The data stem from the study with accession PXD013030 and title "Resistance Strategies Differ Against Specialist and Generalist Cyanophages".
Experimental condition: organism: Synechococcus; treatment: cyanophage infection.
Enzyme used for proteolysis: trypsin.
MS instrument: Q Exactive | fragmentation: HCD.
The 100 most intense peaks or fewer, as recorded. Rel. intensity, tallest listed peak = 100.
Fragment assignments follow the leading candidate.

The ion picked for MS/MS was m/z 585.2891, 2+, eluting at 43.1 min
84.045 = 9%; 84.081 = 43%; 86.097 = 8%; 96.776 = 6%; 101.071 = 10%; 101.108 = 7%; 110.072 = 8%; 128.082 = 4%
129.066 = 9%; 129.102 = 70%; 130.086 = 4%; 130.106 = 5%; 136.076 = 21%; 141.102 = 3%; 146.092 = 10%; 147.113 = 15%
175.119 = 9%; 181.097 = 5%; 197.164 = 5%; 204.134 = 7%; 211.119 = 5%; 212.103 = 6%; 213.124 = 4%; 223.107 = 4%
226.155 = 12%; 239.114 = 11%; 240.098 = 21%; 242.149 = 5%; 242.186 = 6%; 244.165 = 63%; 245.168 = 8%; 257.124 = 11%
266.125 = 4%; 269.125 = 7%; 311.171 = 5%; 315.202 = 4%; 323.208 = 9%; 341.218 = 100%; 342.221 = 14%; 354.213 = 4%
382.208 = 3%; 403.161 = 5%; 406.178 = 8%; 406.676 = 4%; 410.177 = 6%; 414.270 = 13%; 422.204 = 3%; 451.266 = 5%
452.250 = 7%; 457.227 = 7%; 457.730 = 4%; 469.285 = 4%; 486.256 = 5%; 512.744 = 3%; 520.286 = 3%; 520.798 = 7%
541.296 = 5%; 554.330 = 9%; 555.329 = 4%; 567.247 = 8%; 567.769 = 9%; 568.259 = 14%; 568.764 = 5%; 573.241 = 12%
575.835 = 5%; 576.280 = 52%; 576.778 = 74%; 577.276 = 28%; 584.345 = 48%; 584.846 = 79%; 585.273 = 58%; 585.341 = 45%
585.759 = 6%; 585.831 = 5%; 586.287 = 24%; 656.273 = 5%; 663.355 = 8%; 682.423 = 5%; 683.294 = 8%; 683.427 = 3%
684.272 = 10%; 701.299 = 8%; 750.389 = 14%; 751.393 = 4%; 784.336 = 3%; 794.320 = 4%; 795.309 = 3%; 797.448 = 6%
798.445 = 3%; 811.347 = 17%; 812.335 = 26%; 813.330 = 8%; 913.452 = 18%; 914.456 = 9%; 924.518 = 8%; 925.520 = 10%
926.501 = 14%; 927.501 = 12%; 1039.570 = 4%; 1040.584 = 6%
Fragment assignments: 147.113 = y1, 244.165 = y2, 341.218 = y3, 663.355 = y6, 750.389 = y7, 913.452 = y8, 457.227 = y8 2+, 257.124 = b2, 701.299 = b6, 129.102 = y1-H2O, 130.086 = y1-NH3, 226.155 = y2-H2O, 323.208 = y3-H2O, 451.266 = y4-H2O, 452.250 = y4-NH3, 512.744 = y9-NH3 2+, 239.114 = b2-H2O, 240.098 = b2-NH3, 403.161 = b3-NH3, 683.294 = b6-H2O, 684.272 = b6-NH3, 811.347 = b7-H2O, 812.335 = b7-NH3, 406.178 = b7-H2O 2+, 101.071 = a1, 576.280 = precursor-H2O 2+, 576.778 = precursor-NH3 2+, 266.125 = internal-HQ, 410.177 = internal-SGHQ, 84.045 = immonium Q-NH3, 84.081 = immonium K-NH3, 101.108 = immonium K, 110.072 = immonium H, 136.076 = immonium Y, 130.106 = y1-H2O M+1, 245.168 = y2 M+1, 342.221 = y3 M+1, 406.676 = b7-H2O 2+ M+1, 457.730 = y8 2+ M+1, 577.276 = precursor-NH3 2+ M+1, 751.393 = y7 M+1, 914.456 = y8 M+1
ID: QQYSGHQPPK - near certain, 99%
Theoretical neutral mass: 1168.5625 Da
Precursor error: +1.0 ppm
Bond coverage: 7 of 9
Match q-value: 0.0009
Neutral mass: 1168.564 Da
Peptide ends: one end was not made by the enzyme